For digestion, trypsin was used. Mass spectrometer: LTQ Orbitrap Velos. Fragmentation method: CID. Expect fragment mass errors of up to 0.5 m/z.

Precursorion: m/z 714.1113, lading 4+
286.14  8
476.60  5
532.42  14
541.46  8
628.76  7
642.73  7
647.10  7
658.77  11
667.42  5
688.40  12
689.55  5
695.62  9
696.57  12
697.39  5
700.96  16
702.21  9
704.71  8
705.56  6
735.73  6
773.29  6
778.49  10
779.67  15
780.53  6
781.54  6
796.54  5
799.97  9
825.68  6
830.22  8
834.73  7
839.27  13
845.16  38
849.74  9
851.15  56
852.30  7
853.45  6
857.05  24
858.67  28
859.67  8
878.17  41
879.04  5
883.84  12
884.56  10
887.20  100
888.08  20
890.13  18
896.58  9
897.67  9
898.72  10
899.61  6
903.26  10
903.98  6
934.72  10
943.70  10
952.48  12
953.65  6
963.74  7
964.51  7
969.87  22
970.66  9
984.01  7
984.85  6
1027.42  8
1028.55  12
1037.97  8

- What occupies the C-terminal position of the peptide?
  Lysine, written K.

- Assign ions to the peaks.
  * 688.40 = y6
* 851.15 = y7
* 952.48 = y8
* 779.67 = y13^2
* 858.67 = y15^2
* 943.70 = y17^2
* 286.14 = b3
* 667.42 = b7
* 541.46 = y9^2 or b11^2
* 878.17 = b18-18^2 or y16-18^2
* 887.20 = b18^2 or y16^2
* 689.55 = y6 iso1
* 852.30 = y7 iso1
* 953.65 = y8 iso1

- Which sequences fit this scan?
  SVVPGQVISTLGGTFTNNETYDQQGLK - near certain

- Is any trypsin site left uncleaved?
  No missed sites.

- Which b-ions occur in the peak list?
  b3 and b7.